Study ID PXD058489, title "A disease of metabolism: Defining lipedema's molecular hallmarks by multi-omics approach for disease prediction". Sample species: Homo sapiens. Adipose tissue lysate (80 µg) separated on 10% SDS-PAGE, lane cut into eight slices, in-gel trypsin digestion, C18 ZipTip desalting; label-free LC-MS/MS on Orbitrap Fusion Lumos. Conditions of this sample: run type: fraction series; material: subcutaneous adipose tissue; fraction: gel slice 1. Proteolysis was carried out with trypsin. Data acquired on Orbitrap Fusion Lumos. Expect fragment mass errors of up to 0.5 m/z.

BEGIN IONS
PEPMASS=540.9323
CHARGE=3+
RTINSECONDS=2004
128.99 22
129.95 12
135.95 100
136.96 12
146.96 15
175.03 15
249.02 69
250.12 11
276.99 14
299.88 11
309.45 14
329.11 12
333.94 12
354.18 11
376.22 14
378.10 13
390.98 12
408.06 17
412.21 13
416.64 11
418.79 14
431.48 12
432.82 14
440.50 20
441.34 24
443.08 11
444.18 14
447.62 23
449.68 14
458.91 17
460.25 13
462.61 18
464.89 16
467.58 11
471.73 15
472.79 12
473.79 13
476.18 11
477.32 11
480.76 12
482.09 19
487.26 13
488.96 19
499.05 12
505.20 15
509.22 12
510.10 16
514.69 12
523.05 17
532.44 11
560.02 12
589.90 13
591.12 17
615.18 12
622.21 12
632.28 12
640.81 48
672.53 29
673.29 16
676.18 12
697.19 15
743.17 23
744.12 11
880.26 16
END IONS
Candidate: YLTSEM[Oxidation]HGARPGASK
Chance of being right: 99%
PTMs: oxidation on M6 | Monoisotopic mass: 1619.7726 Da | Mass error: +1.5 ppm | Intensity explained: 33% | Protein match: von Willebrand factor (VWF, P04275) | Species: Homo sapiens
Fragment assignments:
  135.95 immonium Y
  146.96 y1
  249.02 a2
  276.99 b2
  378.10 b3
  440.50 y9^2
  458.91 y5
  464.89 b4
  615.18 y6
  622.21 y12^2
  672.53 y13^2
  743.17 y8
  744.12 y8 iso1
  880.26 y9